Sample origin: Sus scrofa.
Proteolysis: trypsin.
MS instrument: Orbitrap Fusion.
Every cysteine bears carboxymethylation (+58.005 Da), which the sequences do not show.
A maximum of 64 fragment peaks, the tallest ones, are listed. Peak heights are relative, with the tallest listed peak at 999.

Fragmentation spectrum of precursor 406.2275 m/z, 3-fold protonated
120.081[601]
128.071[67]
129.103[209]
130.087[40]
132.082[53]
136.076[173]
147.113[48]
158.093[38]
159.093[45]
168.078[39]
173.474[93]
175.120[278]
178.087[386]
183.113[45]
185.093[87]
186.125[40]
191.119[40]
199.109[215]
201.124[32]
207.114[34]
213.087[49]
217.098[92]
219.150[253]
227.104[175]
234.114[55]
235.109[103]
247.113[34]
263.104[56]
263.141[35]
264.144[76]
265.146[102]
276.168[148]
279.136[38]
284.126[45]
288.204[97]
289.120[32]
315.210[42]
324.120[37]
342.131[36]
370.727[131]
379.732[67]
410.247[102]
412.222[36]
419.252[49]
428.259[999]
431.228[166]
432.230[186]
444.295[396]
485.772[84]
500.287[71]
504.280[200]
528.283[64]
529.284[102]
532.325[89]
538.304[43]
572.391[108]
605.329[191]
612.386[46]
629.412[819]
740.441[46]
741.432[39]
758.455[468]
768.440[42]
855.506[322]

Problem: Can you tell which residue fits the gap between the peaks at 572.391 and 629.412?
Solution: Between the peaks lies a gap of 57.021, matching glycine (G), for which the residue mass is 57.021.

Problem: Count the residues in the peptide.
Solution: 11 residues.

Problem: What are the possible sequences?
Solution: VFDPEGKGVLR, probability 0.99

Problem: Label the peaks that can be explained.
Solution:
- 428.259: y8(2+)
- 629.412: y6
- 120.081: imm F
- 758.455: y7
- 444.295: y4
- 855.506: y8
- 175.120: y1
- 219.150: a2
- 199.109: PE-28 internal
- 227.104: PE internal
- 370.727: y7-18(2+)
- 572.391: y5
- 235.109: FD-28 internal
- 288.204: y2
- 185.093: DP-28 internal
- 485.772: y9(2+)
- 379.732: y7(2+)
- 263.104: FD internal
- 419.252: y8-18(2+)
- 213.087: DP internal
- 612.386: y6-17
- 740.441: y7-18
- 284.126: PEG internal
- 315.210: y6(2+)
- 186.125: GK internal
- 741.432: y7-17
- 158.093: y1-17
- 324.120: DPE-18 internal
- 342.131: DPE internal
- 412.222: PEGK internal

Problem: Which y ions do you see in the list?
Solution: y1, y2, y4, y5, y6, y7, y8 and y9.